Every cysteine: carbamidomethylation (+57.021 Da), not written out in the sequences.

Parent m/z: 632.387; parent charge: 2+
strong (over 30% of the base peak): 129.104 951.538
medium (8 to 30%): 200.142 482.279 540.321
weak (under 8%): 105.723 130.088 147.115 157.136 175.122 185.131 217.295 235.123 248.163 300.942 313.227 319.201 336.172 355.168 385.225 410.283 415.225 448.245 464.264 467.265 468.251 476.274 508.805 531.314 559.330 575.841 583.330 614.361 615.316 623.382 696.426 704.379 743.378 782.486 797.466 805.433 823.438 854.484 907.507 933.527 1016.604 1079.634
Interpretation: LAKPGTITPHTK (very high)
Mods: none | Formula: C57H98N16O16 | Bonds covered: 10 of 11 | Protein's organism: Carnobacterium maltaromaticum | Order taken from the database: T6-I7
Labelled peaks: 147.115 y1, 248.163 y2, 385.225 y3, 482.279 y4, 583.330 y5, 797.466 y7, 854.484 y8, 951.538 y9, 476.274 y9²⁺, 1079.634 y10, 540.321 y10²⁺, 575.841 y11²⁺, 185.131 b2, 313.227 b3, 410.283 b4, 782.486 b8, 1016.604 b10, 508.805 b10²⁺, 559.330 b11²⁺, 129.104 y1-H2O, 130.088 y1-NH3, 464.264 y4-H2O, 933.527 y9-H2O, 467.265 y9-H2O²⁺, 531.314 y10-H2O²⁺, 157.136 a2, 623.382 prec-H2O²⁺, 200.142 AK internal, 235.123 PH internal, 336.172 TPH internal

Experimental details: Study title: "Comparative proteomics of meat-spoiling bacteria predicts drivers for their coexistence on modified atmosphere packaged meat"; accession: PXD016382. The sample: material: bacterial cells; medium: meat simulation medium; time: exponential growth phase. Proteins were digested with trypsin. Measured on Q Exactive HF-X (HCD).